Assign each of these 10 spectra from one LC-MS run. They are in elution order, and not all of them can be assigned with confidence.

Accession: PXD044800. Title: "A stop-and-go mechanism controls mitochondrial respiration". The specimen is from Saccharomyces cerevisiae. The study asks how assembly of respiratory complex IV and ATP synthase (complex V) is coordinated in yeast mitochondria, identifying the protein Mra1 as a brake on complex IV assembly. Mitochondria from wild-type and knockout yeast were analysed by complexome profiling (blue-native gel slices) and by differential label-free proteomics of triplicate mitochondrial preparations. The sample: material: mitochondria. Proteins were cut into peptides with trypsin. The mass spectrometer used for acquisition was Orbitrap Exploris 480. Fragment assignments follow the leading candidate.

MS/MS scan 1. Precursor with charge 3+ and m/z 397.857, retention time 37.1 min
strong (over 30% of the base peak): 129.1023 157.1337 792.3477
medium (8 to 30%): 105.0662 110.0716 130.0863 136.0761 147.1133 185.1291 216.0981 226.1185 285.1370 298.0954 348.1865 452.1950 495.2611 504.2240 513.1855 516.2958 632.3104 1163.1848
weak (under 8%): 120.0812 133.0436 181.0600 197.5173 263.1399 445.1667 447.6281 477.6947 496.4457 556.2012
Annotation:
157.1337	a2
129.1023	y1-18
792.3477	y6
110.0716	H immonium
504.2240	y8^2
147.1133	y1
216.0981	int. SQ
130.0863	y1-17
185.1291	b2
513.1855	int. SQC[Carbamidomethyl]H
348.1865	y3
285.1370	int. HF
452.1950	y7-17^2
495.2611	y4
298.0954	int. C[Carbamidomethyl]H
120.0812	F immonium
445.1667	int. C[Carbamidomethyl]HF
133.0436	C(cam) immonium
Peptide call: AISQC[Carbamidomethyl]HFSNK - firm
Modified residues: carbamidomethylation on C5 | Intensity explained: 77% | Organism: Saccharomyces cerevisiae

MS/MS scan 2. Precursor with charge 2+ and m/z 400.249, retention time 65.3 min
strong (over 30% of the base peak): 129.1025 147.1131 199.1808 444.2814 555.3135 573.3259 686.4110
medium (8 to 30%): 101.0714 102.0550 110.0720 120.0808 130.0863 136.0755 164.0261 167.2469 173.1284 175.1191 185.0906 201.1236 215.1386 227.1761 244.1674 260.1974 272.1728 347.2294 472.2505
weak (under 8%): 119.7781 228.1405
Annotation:
444.2814	y4
199.1808	a2
555.3135	y5-18
686.4110	y6
573.3259	y5
129.1025	y1-18
147.1131	y1
227.1761	b2
173.1284	int. IS-28
102.0550	E immonium
201.1236	int. IS
185.0906	int. SP
130.0863	y1-17
244.1674	y2
Peptide call: LIEISPK - good
Modified residues: none | Intensity explained: 76% | Organism: Saccharomyces cerevisiae

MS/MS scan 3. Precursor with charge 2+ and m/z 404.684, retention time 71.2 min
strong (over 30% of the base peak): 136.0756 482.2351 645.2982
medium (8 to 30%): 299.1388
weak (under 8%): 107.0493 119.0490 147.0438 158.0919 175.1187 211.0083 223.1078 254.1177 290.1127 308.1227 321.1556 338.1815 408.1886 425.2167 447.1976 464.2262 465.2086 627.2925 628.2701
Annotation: no ion series assigned
Peptide call: unknown

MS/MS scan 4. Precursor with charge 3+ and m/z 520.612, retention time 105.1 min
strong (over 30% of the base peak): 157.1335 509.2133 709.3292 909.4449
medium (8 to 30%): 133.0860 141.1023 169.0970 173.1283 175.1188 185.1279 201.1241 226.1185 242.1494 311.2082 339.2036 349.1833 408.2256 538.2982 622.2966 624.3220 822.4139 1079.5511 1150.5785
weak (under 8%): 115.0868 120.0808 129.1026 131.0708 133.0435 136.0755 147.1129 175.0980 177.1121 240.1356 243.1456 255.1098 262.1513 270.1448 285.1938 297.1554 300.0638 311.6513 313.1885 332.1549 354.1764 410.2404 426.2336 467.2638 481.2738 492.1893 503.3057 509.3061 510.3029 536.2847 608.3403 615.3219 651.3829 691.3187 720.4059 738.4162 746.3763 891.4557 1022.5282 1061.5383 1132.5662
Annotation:
709.3292	y6
157.1335	a2
509.2133	y4
909.4449	y8
622.2966	y5
226.1185	int. GAP
185.1279	b2
822.4139	y7
173.1283	int. LS-28
1079.5511	y10
242.1494	b3
349.1833	y3
169.0970	int. AP
339.2036	int. IGAP
1150.5785	y11
538.2982	b7
141.1023	int. AP-28
175.1188	y1
201.1241	int. LS
624.3220	y12^2
1022.5282	y9
426.2336	int. PAGLS
720.4059	b9-18
285.1938	a4
313.1885	b4
492.1893	y4-17
651.3829	b8
738.4162	b9
691.3187	y6-18
133.0435	C(cam) immonium
615.3219	y12-18^2
311.6513	y5^2
297.1554	int. GAPA
1061.5383	y10-18
410.2404	b5
255.1098	y4^2
510.3029	a7
481.2738	b6
332.1549	y3-17
262.1513	y2
175.0980	y3^2
1132.5662	y11-18
240.1356	int. APA
Peptide call: AIGAPAGLSISLC[Carbamidomethyl]SSR - firm
Modified residues: carbamidomethylation on C13 | Intensity explained: 84% | Organism: Saccharomyces cerevisiae

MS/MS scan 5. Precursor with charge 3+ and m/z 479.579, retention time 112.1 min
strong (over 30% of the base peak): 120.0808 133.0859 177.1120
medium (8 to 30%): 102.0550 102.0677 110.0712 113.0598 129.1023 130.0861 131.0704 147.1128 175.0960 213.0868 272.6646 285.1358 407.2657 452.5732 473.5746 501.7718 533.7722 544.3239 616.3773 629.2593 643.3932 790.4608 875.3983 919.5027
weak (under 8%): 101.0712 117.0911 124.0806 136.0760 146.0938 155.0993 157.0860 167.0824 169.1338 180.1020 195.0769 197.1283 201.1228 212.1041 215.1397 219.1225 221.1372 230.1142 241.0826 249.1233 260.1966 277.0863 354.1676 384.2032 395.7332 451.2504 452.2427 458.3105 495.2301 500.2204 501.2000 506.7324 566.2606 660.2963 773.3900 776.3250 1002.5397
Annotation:
120.0808	F immonium
110.0712	H immonium
129.1023	y1-18
544.3239	y4
147.1128	y1
643.3932	y5
130.0861	y1-17
407.2657	y3
919.5027	y7
790.4608	y6
533.7722	y8^2
102.0550	E immonium
875.3983	b7-18
501.7718	y8-64^2
272.6646	y4^2
629.2593	b5-18
473.5746	p-18^3
285.1358	int. HF
451.2504	y7-18^2
506.7324	b8-18^2
384.2032	int. FVH
260.1966	y2
241.0826	b2-17
101.0712	a1
776.3250	b6-18
230.1142	a2
1002.5397	y8-64
277.0863	int. M[Oxidation]E
500.2204	b4-18
354.1676	b3-17
395.7332	y6^2
501.2000	b4-17
Peptide call: QEIM[Oxidation]EFVHFLK - firm
Modified residues: oxidation on M4 | Intensity explained: 50% | Organism: Saccharomyces cerevisiae

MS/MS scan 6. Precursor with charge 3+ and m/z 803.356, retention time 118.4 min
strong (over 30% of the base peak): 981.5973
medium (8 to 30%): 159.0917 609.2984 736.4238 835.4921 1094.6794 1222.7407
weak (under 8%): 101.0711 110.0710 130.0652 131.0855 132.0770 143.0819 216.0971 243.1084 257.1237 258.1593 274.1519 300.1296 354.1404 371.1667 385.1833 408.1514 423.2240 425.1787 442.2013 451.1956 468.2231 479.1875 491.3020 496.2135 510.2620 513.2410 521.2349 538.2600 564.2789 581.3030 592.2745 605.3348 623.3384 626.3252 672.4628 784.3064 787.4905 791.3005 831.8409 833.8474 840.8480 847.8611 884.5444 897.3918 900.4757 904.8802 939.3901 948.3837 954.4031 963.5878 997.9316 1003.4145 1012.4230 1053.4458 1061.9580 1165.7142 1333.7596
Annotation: no ion series assigned
Peptide call: no peptide assigned

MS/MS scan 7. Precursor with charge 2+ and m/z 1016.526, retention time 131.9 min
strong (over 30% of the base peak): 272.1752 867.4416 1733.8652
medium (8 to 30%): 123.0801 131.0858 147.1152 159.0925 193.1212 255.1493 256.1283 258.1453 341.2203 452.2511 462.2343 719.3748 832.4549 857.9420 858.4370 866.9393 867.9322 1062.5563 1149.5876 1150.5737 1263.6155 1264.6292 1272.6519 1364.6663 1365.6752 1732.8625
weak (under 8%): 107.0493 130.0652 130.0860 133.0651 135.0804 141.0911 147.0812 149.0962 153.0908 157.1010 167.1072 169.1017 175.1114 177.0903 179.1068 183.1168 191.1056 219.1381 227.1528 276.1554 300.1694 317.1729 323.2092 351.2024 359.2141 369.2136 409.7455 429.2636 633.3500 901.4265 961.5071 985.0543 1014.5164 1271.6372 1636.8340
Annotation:
272.1752	a2
866.9393	y16^2
858.4370	y16-17^2
1365.6752	y12 iso1
462.2343	y3
1364.6663	y12
256.1283	int. PGT
1264.6292	y11 iso1
1263.6155	y11
719.3748	y6
832.4549	y7
1732.8625	y16
1149.5876	y10
147.1152	y1
258.1453	y2-18
159.0925	W immonium
1062.5563	y9
857.9420	y16-18^2
300.1694	b2
276.1554	y2
369.2136	int. IPGT
130.0860	y1-17
961.5071	y8
Peptide call: WIPGTLTNSTEISGIWEK - firm
Modified residues: none | Intensity explained: 46% | Organism: Saccharomyces cerevisiae

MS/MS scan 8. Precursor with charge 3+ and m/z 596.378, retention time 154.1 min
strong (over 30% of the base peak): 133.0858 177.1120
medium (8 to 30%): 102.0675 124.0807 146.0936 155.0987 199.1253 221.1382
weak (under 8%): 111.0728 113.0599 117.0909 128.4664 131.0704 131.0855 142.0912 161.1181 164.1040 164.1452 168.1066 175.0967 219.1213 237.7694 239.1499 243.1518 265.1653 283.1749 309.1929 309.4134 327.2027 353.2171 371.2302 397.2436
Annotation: no ion series assigned
Peptide call: unidentified

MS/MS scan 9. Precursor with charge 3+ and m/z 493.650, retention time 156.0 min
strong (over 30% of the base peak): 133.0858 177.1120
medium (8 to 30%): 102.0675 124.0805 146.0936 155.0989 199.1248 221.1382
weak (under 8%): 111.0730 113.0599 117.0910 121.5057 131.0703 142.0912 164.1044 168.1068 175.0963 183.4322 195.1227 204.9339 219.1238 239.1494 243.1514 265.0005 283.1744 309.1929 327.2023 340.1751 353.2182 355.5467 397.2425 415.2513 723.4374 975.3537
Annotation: no ion series assigned
Peptide call: unidentified

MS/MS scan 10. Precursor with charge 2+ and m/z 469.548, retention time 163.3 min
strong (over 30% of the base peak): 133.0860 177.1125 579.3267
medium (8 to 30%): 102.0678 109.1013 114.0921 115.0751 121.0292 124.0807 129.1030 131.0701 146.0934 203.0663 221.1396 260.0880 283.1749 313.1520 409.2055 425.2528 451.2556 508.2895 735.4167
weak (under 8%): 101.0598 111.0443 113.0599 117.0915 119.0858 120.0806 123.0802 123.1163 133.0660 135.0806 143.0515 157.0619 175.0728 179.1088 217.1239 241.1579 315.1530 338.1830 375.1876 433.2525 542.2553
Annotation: no ion series assigned
Peptide call: unidentified